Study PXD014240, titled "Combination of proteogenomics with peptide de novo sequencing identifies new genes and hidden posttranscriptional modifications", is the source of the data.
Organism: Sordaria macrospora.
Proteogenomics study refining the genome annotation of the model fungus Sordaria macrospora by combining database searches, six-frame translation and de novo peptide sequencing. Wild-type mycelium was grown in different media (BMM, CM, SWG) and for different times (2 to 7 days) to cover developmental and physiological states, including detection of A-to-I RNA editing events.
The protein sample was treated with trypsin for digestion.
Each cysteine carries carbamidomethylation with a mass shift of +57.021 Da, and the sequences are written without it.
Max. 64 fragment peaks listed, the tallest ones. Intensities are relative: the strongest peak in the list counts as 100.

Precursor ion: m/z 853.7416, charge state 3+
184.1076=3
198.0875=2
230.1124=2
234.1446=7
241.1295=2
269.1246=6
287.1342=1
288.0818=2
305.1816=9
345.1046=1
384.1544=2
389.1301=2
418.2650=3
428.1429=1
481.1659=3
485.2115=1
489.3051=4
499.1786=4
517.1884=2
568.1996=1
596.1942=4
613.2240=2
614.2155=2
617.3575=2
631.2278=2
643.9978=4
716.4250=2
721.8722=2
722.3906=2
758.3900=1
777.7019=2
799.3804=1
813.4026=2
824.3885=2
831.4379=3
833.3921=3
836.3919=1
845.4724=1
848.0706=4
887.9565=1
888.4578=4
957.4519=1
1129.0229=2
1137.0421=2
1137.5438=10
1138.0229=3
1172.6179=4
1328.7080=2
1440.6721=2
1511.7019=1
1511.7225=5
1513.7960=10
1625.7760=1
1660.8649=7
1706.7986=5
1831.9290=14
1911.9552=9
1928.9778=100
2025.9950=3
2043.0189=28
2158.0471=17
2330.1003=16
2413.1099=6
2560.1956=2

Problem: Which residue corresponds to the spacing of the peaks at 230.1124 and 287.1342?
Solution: The gap is 57.0218, which matches glycine (G), residue mass 57.0215.

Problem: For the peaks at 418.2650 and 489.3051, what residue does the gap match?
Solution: The spacing comes out at 71.0401. That corresponds to alanine (A), residue mass 71.0371.

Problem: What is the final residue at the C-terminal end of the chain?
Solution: It is lysine (K).

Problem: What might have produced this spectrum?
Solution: {"AGTGN(+0.98)DNPGNFANRPTEEVQAIASK": 0.95}

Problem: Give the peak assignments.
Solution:
230.1124: b3+
234.1446: y2+
269.1246: b4-H2O+
287.1342: b4+
288.0818: internal GN(+0.98)D
305.1816: y3+
345.1046: internal N(+0.98)DN
384.1544: b5-H2O+
389.1301: internal TGN(+0.98)D
418.2650: y4+
489.3051: y5+
499.1786: b6-H2O+
517.1884: b6+
613.2240: b7-H2O+
617.3575: y6+
631.2278: b7+
716.4250: y7+
845.4724: y8+
848.0706: p-NH3+++
887.9565: y16++
1137.0421: y21++
1172.6179: y11+
1328.7080: y12+
1513.7960: y14+
1660.8649: y15+
1831.9290: y17+
1911.9552: y18-NH3+
1928.9778: y18+
2025.9950: y19-NH3+
2043.0189: y19+
2158.0471: y20+
2330.1003: y22+
2413.1099: b24+

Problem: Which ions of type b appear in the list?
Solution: b3, b4, b6, b7 and b24.

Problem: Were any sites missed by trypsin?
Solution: None were missed.

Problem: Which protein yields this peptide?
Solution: Conidiation-specific protein 10 (SMACR_03018, A0A8S8ZJL9), residues 2 to 26.